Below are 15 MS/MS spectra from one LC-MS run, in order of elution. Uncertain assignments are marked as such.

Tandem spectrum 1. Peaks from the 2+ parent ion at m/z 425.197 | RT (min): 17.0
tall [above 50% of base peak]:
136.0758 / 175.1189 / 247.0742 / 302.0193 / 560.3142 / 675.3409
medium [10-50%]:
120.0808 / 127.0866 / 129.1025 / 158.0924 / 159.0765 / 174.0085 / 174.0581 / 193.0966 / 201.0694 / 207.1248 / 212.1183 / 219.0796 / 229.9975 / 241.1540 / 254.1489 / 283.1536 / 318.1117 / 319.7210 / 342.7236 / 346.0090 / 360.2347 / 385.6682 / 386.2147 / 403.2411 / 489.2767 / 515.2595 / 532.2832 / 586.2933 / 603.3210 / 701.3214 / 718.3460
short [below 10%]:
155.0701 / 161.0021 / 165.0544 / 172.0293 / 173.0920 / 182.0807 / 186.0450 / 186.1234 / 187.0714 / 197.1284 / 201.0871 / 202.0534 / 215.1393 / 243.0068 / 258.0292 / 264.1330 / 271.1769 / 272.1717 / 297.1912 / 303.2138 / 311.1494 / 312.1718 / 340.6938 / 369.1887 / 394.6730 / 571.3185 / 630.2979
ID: MDAEGK(carb)R 80% or other 20%
Annotation: 158.0924 -> y1-NH3 | 175.1189 -> y1 | 219.0796 -> a2 | 247.0742 -> b2 | 318.1117 -> b3 | 386.2147 -> y3-NH3 | 403.2411 -> y3 | 515.2595 -> y4-NH3 | 532.2832 -> y4 | 586.2933 -> y5-NH3 | 603.3210 -> y5 | 701.3214 -> y6-NH3 | 718.3460 -> y6

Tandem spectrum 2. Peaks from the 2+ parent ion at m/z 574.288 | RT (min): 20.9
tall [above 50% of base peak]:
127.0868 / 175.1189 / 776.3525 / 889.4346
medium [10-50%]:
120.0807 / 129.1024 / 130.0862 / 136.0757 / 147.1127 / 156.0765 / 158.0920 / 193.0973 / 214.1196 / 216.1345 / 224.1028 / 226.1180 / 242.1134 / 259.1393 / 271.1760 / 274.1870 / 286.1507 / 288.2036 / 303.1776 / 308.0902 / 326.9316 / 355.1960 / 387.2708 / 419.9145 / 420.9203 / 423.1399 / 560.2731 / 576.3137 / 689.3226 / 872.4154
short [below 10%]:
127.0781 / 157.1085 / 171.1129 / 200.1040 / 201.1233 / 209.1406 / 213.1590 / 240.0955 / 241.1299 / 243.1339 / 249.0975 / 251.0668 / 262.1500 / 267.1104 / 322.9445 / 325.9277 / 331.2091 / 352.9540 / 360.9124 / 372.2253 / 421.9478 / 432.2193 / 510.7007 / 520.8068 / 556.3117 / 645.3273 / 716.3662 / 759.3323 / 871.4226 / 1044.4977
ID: SK(carb)LSEQEQR 75% or (carb)-SKLSEQEQR 15%
The doubt is over which residue is modified.
Source protein: Histone acetyltransferase type B catalytic subunit (PTSG_07782, F2UGB3)
Residues: 428-436
Organism: Salpingoeca rosetta
Annotation for the first candidate: 157.1085 -> y1-H2O | 158.0920 -> y1-NH3 | 175.1189 -> y1 | 201.1233 -> LS internal | 241.1299 -> b2-H2O | 242.1134 -> b2-NH3 | 259.1393 -> b2 | 286.1507 -> y2-NH3 | 303.1776 -> y2 | 355.1960 -> b3-NH3 | 372.2253 -> b3 | 432.2193 -> y3 | 560.2731 -> y4 | 689.3226 -> y5 | 716.3662 -> b6 | 759.3323 -> y6-NH3 | 776.3525 -> y6 | 871.4226 -> y7-H2O | 872.4154 -> y7-NH3 | 889.4346 -> y7

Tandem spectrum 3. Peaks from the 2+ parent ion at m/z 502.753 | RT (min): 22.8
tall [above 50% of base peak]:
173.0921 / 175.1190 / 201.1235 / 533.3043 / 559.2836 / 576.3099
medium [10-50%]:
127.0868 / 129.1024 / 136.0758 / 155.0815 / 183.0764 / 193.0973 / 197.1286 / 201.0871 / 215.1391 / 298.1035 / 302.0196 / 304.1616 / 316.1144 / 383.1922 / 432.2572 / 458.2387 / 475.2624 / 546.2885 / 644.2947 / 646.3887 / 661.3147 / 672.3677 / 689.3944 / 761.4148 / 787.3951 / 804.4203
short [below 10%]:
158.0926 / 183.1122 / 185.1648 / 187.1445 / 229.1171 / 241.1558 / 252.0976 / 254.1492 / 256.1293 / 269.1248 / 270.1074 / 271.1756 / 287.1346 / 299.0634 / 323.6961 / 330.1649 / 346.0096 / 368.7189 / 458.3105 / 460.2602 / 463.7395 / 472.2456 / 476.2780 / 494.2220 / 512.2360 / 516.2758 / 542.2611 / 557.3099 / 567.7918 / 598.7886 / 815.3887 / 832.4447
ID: EADITK(carb)ER 90%
Mods: carbamylation on K6
Molecular formula: C40H69N13O17
Theoretical neutral mass: 1003.4934 Da
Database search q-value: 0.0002
Source protein: T-complex protein 1 subunit alpha (PTSG_11083, F2US33)
Residues: 270-277
Organism: Salpingoeca rosetta
Annotation: 158.0926 -> y1-NH3 | 173.0921 -> a2 | 175.1190 -> y1 | 183.0764 -> b2-H2O | 187.1445 -> IT-CO internal | 197.1286 -> IT-H2O internal | 201.0871 -> b2 | 201.1235 -> DI-CO internal | 215.1391 -> IT internal | 229.1171 -> DI internal | 287.1346 -> y2-NH3 | 298.1035 -> b3-H2O | 304.1616 -> y2 | 316.1144 -> b3 | 330.1649 -> DIT internal | 458.2387 -> y3-NH3 | 475.2624 -> y3 | 512.2360 -> b5-H2O | 559.2836 -> y4-NH3 | 576.3099 -> y4 | 672.3677 -> y5-NH3 | 689.3944 -> y5 | 787.3951 -> y6-NH3 | 804.4203 -> y6

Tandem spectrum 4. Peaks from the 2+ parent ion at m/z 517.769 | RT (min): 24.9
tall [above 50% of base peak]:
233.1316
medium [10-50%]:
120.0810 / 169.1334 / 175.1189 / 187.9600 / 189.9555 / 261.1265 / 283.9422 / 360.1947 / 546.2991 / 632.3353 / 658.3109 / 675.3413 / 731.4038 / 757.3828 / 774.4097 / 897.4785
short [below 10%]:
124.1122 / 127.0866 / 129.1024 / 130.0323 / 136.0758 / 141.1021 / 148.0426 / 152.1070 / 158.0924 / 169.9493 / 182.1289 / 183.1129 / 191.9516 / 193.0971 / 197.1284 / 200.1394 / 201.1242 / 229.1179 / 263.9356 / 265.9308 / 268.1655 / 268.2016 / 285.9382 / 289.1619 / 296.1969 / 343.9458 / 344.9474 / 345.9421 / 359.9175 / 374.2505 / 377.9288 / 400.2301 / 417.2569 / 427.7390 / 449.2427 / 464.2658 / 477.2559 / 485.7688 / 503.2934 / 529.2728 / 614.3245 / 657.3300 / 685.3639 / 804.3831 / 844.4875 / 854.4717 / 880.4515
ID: M(ox)IVEEAK(carb)R 85% or other 15%
Mods: oxidation on M1 and carbamylation on K7
Molecular formula: C42H75N13O15S
Theoretical neutral mass: 1033.5226 Da
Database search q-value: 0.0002
Source protein: T-complex protein 1 subunit epsilon (PTSG_10217, F2UQN0)
Residues: 389-396
Organism: Salpingoeca rosetta
Annotation: 158.0924 -> y1-NH3 | 175.1189 -> y1 | 197.1284 -> b2-CH4SO | 201.1242 -> VE-CO internal | 229.1179 -> VE internal | 233.1316 -> a2 | 261.1265 -> b2 | 296.1969 -> b3-CH4SO | 360.1947 -> b3 | 400.2301 -> y3-NH3 | 417.2569 -> y3 | 485.7688 -> prec-CH4SO 2+ | 529.2728 -> y4-NH3 | 546.2991 -> y4 | 657.3300 -> y5-H2O | 658.3109 -> y5-NH3 | 675.3413 -> y5 | 757.3828 -> y6-NH3 | 774.4097 -> y6

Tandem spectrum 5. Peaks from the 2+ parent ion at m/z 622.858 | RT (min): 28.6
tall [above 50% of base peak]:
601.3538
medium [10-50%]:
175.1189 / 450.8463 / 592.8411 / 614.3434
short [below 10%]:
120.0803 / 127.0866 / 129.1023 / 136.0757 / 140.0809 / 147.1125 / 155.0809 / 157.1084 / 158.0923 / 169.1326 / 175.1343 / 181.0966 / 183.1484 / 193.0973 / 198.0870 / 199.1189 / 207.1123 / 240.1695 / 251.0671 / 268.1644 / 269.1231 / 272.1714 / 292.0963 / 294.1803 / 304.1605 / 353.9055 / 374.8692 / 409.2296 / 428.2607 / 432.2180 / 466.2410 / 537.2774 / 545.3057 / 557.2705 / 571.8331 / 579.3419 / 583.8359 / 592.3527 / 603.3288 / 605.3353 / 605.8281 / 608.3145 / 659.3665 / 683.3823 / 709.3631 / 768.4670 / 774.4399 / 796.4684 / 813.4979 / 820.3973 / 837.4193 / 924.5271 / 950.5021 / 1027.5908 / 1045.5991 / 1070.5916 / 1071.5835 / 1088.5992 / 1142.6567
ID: RSAITK(carb)LQER 90%
Mods: carbamylation on K6
Molecular formula: C51H93N19O17
Theoretical neutral mass: 1243.6997 Da
Source protein: Nuclear pore protein (PTSG_11587, F2TWJ9)
Residues: 242-251
Organism: Salpingoeca rosetta
Annotation: 157.1084 -> y1-H2O | 158.0923 -> y1-NH3 | 175.1189 -> y1 | 304.1605 -> y2 | 409.2296 -> y6 2+ | 428.2607 -> b4 | 432.2180 -> y3 | 545.3057 -> y4 | 614.3434 -> prec-NH3 2+ | 683.3823 -> b6-NH3 | 796.4684 -> b7-NH3 | 813.4979 -> b7 | 924.5271 -> b8-NH3 | 1070.5916 -> b9 | 1071.5835 -> y9-NH3 | 1088.5992 -> y9

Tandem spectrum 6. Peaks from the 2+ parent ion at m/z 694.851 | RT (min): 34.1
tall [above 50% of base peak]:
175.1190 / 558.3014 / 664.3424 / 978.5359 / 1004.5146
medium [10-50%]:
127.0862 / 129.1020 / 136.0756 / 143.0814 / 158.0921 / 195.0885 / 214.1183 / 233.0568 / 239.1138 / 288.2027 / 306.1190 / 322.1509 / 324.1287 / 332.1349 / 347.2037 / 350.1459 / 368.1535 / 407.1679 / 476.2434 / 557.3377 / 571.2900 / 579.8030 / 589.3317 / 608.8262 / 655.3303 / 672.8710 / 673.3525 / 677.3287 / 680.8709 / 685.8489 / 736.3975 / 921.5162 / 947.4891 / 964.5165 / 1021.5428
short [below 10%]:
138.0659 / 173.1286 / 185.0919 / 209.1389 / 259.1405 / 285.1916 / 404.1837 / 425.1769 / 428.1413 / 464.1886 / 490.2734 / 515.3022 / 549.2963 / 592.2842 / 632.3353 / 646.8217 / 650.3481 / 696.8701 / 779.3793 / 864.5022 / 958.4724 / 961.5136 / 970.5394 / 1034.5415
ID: ETHGGK(carb)FLEATR 90%
Mods: carbamylation on K6
Molecular formula: C59H93N19O20
Theoretical neutral mass: 1387.6844 Da
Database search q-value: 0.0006
Source protein: EFHC1 protein (PTSG_07611, F2UH95)
Residues: 456-467
Organism: Salpingoeca rosetta
Annotation: 158.0921 -> y1-NH3 | 175.1190 -> y1 | 259.1405 -> y2-NH3 | 347.2037 -> y3 | 350.1459 -> b3-H2O | 368.1535 -> b3 | 407.1679 -> b4-H2O | 425.1769 -> b4 | 464.1886 -> b5-H2O | 476.2434 -> y4 | 571.2900 -> y10-NH3 2+ | 579.8030 -> y10 2+ | 589.3317 -> y5 | 685.8489 -> prec-H2O 2+ | 736.3975 -> y6 | 947.4891 -> y8-NH3 | 964.5165 -> y8 | 1004.5146 -> y9-NH3 | 1021.5428 -> y9

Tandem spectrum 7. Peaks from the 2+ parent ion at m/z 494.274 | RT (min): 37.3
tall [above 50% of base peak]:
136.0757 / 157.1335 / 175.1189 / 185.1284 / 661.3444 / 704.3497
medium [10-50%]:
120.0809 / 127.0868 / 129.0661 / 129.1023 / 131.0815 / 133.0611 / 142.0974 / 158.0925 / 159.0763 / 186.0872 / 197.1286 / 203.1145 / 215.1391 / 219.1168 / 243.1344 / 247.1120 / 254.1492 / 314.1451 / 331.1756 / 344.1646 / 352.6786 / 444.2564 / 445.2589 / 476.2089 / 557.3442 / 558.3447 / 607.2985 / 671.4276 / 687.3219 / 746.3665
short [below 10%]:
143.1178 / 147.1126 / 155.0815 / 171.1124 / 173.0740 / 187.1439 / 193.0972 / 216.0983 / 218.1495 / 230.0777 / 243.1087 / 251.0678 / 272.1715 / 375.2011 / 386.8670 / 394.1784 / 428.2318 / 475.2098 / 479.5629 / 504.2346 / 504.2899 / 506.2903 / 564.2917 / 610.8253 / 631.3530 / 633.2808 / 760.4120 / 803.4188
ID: AIVPCTK[+43.0058]GR 40% or other 60%
Annotation: 157.1335 -> a2 | 158.0925 -> y1-NH3 | 175.1189 -> y1 | 185.1284 -> b2 | 344.1646 -> y6-NH3 2+ | 352.6786 -> y6 2+ | 504.2899 -> y4 | 607.2985 -> y5 | 687.3219 -> y6-NH3 | 704.3497 -> y6 | 803.4188 -> y7

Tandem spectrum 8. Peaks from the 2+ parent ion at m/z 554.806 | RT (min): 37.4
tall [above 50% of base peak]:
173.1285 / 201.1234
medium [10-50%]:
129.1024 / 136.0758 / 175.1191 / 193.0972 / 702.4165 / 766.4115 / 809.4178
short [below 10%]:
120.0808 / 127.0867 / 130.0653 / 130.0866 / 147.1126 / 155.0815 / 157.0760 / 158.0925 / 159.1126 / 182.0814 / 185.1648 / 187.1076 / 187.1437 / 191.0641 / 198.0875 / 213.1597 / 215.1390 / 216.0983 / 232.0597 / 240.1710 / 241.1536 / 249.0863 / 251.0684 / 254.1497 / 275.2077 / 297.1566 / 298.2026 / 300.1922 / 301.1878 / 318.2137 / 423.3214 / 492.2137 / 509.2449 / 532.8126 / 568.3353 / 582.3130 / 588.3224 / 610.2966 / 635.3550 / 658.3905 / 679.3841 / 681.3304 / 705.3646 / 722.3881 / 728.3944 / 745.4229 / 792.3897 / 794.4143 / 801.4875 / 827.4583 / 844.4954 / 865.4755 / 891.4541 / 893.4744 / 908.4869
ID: SLVSSGM(ox)LK(carb)K 90%
Mods: oxidation on M7 and carbamylation on K9
Molecular formula: C46H85N13O16S
Theoretical neutral mass: 1107.5958 Da
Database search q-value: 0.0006
Source protein: UTP--glucose-1-phosphate uridylyltransferase (PTSG_07251, F2UEH6)
Residues: 216-225
Organism: Salpingoeca rosetta
Annotation: 129.1024 -> y1-H2O | 130.0866 -> y1-NH3 | 147.1126 -> y1 | 159.1126 -> VS-CO internal | 173.1285 -> a2 | 185.1648 -> LV-CO internal | 187.1076 -> VS internal | 201.1234 -> b2 | 213.1597 -> LV internal | 300.1922 -> b3 | 301.1878 -> y2-NH3 | 318.2137 -> y2 | 635.3550 -> y5 | 658.3905 -> y6-CH4SO | 705.3646 -> y6-NH3 | 722.3881 -> y6 | 745.4229 -> y7-CH4SO | 792.3897 -> y7-NH3 | 809.4178 -> y7 | 891.4541 -> y8-NH3 | 908.4869 -> y8

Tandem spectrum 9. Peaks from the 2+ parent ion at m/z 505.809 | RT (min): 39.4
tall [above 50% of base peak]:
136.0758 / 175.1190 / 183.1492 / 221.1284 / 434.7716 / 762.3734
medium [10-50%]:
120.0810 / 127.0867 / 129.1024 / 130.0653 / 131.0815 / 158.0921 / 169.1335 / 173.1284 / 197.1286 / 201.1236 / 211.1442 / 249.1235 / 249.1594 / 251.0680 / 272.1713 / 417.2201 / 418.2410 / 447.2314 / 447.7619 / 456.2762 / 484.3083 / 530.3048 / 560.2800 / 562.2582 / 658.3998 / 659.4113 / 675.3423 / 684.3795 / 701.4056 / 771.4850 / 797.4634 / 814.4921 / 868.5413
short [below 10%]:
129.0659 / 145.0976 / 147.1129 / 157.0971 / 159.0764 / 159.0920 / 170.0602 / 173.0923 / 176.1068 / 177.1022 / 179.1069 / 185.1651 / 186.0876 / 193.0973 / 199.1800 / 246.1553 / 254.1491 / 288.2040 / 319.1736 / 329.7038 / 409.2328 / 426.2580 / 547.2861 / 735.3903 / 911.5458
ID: VPIK(carb)LNQR 80% or other 20%
Annotation: 158.0921 -> y1-NH3 | 169.1335 -> a2 | 175.1190 -> y1 | 197.1286 -> b2 | 417.2201 -> y3 | 447.7619 -> y7-NH3 2+ | 456.2762 -> y7 2+ | 530.3048 -> y4 | 684.3795 -> y5-NH3 | 701.4056 -> y5 | 797.4634 -> y6-NH3 | 814.4921 -> y6 | 911.5458 -> y7

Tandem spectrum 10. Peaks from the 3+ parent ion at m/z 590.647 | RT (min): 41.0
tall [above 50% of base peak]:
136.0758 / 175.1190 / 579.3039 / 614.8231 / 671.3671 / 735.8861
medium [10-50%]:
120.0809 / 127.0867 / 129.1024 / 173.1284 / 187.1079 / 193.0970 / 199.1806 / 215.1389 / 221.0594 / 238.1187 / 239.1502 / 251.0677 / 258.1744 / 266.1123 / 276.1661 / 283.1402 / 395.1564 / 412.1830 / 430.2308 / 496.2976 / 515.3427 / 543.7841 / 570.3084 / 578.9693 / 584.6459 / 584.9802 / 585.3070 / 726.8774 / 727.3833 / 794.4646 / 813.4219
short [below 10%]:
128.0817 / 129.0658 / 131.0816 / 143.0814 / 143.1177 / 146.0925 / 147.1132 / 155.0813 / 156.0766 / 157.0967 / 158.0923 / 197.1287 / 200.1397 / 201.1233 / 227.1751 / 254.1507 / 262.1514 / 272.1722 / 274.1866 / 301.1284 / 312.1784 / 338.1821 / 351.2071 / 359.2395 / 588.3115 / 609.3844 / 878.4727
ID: QK(carb)EIAAQQEADRLAR 90%
Mods: carbamylation on K2
Molecular formula: C72H124N26O26
Theoretical neutral mass: 1768.9180 Da
Source protein: aspartate--tRNA ligase (PTSG_04498, F2U8R0)
Residues: 44-58
Organism: Salpingoeca rosetta
Annotation: 143.0814 -> AA internal | 158.0923 -> y1-NH3 | 175.1190 -> y1 | 258.1744 -> y4 2+ | 272.1722 -> a2 | 283.1402 -> b2-NH3 | 351.2071 -> y6 2+ | 359.2395 -> y3 | 412.1830 -> b3-NH3 | 515.3427 -> y4 | 543.7841 -> y9 2+ | 579.3039 -> y10 2+ | 584.6459 -> prec-H2O 3+ | 584.9802 -> prec-H2O 3+ M+1 | 614.8231 -> y11 2+ | 671.3671 -> y12 2+ | 726.8774 -> y13-H2O 2+ | 727.3833 -> y13-H2O 2+ M+1 | 735.8861 -> y13 2+ | 813.4219 -> y7-NH3

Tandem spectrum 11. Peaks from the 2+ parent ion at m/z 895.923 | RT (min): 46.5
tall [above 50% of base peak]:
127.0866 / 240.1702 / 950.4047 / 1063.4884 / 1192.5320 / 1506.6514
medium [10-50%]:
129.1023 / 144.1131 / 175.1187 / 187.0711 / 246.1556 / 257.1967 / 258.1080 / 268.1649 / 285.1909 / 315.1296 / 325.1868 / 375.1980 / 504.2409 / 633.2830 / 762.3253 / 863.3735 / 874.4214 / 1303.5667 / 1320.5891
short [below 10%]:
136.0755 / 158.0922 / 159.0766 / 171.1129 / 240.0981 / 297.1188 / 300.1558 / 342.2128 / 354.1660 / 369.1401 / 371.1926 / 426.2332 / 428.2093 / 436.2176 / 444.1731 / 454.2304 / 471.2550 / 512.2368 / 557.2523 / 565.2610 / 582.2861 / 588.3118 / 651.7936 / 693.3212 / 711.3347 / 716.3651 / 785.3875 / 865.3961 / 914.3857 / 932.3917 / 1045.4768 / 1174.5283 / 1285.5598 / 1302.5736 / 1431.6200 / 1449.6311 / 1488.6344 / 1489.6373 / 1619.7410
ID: K(carb)LGEQELSTEEEEAR 90%
Mods: carbamylation on K1
Molecular formula: C72H119N21O32
Theoretical neutral mass: 1789.8330 Da
Source protein: methylcrotonoyl-CoA carboxylase (PTSG_07824, F2UGF7)
Residues: 370-384
Organism: Salpingoeca rosetta
Annotation: 144.1131 -> a1 | 158.0922 -> y1-NH3 | 159.0766 -> GE-CO internal | 171.1129 -> LG internal | 175.1187 -> y1 | 187.0711 -> GE internal | 240.0981 -> EQ-H2O internal | 246.1556 -> y2 | 257.1967 -> a2 | 258.1080 -> EQ internal | 268.1649 -> b2-NH3 | 285.1909 -> b2 | 297.1188 -> GEQ-H2O internal | 300.1558 -> LGE internal | 315.1296 -> GEQ internal | 325.1868 -> b3-NH3 | 342.2128 -> b3 | 371.1926 -> QEL internal | 375.1980 -> y3 | 444.1731 -> GEQE internal | 454.2304 -> b4-NH3 | 471.2550 -> b4 | 504.2409 -> y4 | 582.2861 -> b5-NH3 | 633.2830 -> y5 | 651.7936 -> y11-H2O 2+ | 711.3347 -> b6-NH3 | 762.3253 -> y6 | 863.3735 -> y7 | 932.3917 -> y8-H2O | 950.4047 -> y8 | 1045.4768 -> y9-H2O | 1063.4884 -> y9 | 1174.5283 -> y10-H2O | 1192.5320 -> y10 | 1302.5736 -> y11-H2O | 1303.5667 -> y11-NH3 | 1320.5891 -> y11 | 1431.6200 -> y12-H2O | 1449.6311 -> y12 | 1488.6344 -> y13-H2O | 1489.6373 -> y13-NH3 | 1506.6514 -> y13 | 1619.7410 -> y14

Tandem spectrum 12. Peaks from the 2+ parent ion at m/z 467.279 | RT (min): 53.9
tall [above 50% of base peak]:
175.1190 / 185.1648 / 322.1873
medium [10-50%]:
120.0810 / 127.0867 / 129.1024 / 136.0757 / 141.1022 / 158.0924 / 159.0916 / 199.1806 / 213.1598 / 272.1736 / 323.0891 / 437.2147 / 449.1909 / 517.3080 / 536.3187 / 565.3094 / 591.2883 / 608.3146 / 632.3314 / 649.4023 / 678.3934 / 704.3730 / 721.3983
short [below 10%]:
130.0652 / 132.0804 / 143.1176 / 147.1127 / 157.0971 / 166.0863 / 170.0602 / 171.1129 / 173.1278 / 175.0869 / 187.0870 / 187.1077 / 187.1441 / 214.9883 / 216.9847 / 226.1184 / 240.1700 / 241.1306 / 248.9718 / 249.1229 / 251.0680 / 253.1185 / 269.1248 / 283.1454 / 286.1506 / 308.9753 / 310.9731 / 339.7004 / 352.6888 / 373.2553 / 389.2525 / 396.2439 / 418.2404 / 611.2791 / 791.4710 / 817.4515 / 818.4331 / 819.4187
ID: no reliable match

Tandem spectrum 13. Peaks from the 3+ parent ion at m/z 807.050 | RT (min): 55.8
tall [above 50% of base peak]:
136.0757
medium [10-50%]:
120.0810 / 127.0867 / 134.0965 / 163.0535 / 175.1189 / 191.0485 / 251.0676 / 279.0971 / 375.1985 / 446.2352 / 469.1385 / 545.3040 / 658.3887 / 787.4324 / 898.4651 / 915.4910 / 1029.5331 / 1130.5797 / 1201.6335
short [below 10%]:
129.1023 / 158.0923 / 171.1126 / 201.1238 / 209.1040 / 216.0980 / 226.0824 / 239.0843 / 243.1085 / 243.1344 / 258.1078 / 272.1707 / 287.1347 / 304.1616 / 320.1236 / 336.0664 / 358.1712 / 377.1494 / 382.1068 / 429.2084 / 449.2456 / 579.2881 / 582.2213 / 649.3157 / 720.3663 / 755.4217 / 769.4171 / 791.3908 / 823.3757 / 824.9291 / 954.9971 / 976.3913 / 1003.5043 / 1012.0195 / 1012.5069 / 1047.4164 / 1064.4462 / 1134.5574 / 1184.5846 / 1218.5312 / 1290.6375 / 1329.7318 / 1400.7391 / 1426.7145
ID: SCYDLEQHAK[+43.0058]ATNQELVAAER 40% or other 60%
Annotation: 136.0757 -> imm. Y | 158.0923 -> y1-NH3 | 163.0535 -> a2 | 171.1126 -> VA internal | 175.1189 -> y1 | 191.0485 -> b2 | 209.1040 -> HA internal | 216.0980 -> TN internal | 243.1085 -> NQ internal | 243.1344 -> LE internal | 258.1078 -> EQ internal | 279.0971 -> YD internal | 287.1347 -> y2-NH3 | 304.1616 -> y2 | 358.1712 -> y3-NH3 | 375.1985 -> y3 | 382.1068 -> CYD internal | 429.2084 -> y4-NH3 | 446.2352 -> y4 | 449.2456 -> y8-H2O 2+ | 469.1385 -> b4 | 545.3040 -> y5 | 582.2213 -> b5 | 658.3887 -> y6 | 769.4171 -> y7-H2O | 787.4324 -> y7 | 898.4651 -> y8-NH3 | 915.4910 -> y8 | 976.3913 -> b8 | 1012.5069 -> y9-NH3 | 1029.5331 -> y9 | 1047.4164 -> b9 | 1130.5797 -> y10 | 1184.5846 -> y11-NH3 | 1218.5312 -> b10

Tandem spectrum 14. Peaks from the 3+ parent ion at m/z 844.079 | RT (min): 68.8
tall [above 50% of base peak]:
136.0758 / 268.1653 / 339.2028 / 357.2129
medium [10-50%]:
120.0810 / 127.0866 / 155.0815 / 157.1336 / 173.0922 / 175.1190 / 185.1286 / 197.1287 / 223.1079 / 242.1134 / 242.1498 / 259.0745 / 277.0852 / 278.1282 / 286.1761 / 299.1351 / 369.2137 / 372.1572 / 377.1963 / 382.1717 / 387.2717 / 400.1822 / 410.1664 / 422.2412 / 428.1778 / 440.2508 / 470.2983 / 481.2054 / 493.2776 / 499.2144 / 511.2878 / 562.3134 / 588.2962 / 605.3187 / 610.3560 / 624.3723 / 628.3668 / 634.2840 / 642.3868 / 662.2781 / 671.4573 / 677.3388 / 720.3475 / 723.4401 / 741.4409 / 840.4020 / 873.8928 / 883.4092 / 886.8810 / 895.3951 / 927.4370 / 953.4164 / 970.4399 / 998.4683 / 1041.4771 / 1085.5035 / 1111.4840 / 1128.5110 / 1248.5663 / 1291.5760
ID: AITALTAVPGSGEAYSASYDGK[+43.0058]VCR 40% or other 60%
Annotation: 127.0866 -> PG-CO internal | 136.0758 -> imm. Y | 155.0815 -> PG internal | 157.1336 -> a2 | 173.0922 -> TA internal | 175.1190 -> y1 | 185.1286 -> b2 | 197.1287 -> VP internal | 242.1134 -> PGS internal | 268.1653 -> b3-H2O | 278.1282 -> y2 | 286.1761 -> b3 | 299.1351 -> PGSG internal | 339.2028 -> b4-H2O | 357.2129 -> b4 | 369.2137 -> TAVP internal | 377.1963 -> y3 | 428.1778 -> PGSGE internal | 470.2983 -> b5 | 499.2144 -> PGSGEA internal | 588.2962 -> y5-NH3 | 605.3187 -> y5 | 624.3723 -> b7-H2O | 642.3868 -> b7 | 720.3475 -> y6 | 723.4401 -> b8-H2O | 883.4092 -> y7 | 886.8810 -> y17-NH3 2+ | 895.3951 -> y17 2+ | 953.4164 -> y8-NH3 | 970.4399 -> y8 | 1041.4771 -> y9 | 1111.4840 -> y10-NH3 | 1128.5110 -> y10 | 1291.5760 -> y11

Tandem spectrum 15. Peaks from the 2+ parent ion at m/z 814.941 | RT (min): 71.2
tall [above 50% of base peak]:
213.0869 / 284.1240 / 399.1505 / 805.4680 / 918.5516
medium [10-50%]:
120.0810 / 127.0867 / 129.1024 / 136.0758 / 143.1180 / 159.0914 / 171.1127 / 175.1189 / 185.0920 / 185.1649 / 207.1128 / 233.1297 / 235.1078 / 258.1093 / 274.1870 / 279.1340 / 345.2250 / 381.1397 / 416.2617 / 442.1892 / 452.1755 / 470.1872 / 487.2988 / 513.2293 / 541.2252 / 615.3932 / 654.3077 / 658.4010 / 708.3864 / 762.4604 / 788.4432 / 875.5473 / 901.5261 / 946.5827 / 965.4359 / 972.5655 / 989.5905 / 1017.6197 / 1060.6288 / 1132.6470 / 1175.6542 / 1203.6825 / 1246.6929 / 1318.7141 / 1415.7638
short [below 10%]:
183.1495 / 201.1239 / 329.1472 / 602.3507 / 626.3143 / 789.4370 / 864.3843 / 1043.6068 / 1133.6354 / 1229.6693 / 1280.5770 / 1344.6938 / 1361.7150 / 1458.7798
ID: AVPDADAALFK(carb)AAAVR 90%
Mods: carbamylation on K11
Molecular formula: C72H117N21O22
Theoretical neutral mass: 1627.8682 Da
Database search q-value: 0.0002
Source protein: 5'-3' exoribonuclease 1 (PTSG_06722, F2UEL5)
Residues: 1185-1200
Organism: Salpingoeca rosetta
Annotation: 120.0810 -> imm. F | 143.1180 -> a2 | 171.1127 -> b2 | 175.1189 -> y1 | 258.1093 -> ADA internal | 274.1870 -> y2 | 284.1240 -> PDA internal | 329.1472 -> ADAA internal | 345.2250 -> y3 | 399.1505 -> PDAD internal | 416.2617 -> y4 | 470.1872 -> PDADA internal | 487.2988 -> y5 | 541.2252 -> PDADAA internal | 658.4010 -> y6 | 788.4432 -> y7-NH3 | 805.4680 -> y7 | 901.5261 -> y8-NH3 | 918.5516 -> y8 | 972.5655 -> y9-NH3 | 989.5905 -> y9 | 1043.6068 -> y10-NH3 | 1060.6288 -> y10 | 1175.6542 -> y11 | 1229.6693 -> y12-NH3 | 1246.6929 -> y12 | 1344.6938 -> y13-NH3 | 1361.7150 -> y13 | 1458.7798 -> y14

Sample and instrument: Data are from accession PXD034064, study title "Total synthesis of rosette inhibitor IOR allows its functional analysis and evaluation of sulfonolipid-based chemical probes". The peptides result from digestion with trypsin.